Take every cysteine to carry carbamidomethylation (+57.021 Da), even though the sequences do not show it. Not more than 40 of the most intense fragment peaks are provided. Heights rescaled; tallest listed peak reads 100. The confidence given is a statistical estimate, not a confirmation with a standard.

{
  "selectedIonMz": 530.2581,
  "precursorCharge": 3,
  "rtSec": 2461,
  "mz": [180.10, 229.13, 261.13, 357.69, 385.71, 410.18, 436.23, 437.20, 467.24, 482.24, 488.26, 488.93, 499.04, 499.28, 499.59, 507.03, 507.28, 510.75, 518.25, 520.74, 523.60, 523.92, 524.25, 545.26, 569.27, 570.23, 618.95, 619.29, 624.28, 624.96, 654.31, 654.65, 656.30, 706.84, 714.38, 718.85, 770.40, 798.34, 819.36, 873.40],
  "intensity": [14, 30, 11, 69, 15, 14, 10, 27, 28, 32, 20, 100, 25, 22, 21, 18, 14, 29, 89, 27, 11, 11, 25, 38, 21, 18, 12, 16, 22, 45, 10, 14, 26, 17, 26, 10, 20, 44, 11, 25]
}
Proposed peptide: SANVEVVAYSSPAHGT (90%)
Chemical formula: C68H105N19O25
Monoisotopic mass: 1587.7529 Da
Precursor mass error: -0.3 ppm
Bonds covered: 5 of 15
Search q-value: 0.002
Observed mass: 1587.752 Da
Peptide ends: one end was not made by the enzyme
Order not fixed by the main ion series: S1-A8, P12-H14, G15-T16
Peak assignments: y8²⁺ 410.18 | y5 482.24 | p-H2O³⁺ 524.25 | y6 569.27 | y7 656.30 | b14²⁺ 706.84 | b8 770.40 | y8 819.36

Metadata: The sample was taken from Salmonella enterica subsp. enterica serovar Typhimurium str. LT2. Conditions of this sample: strain: LT2; treatment: DSSO cross-linker. Cleaved with trypsin. How were the spectra acquired? On Orbitrap Fusion Lumos, using CID.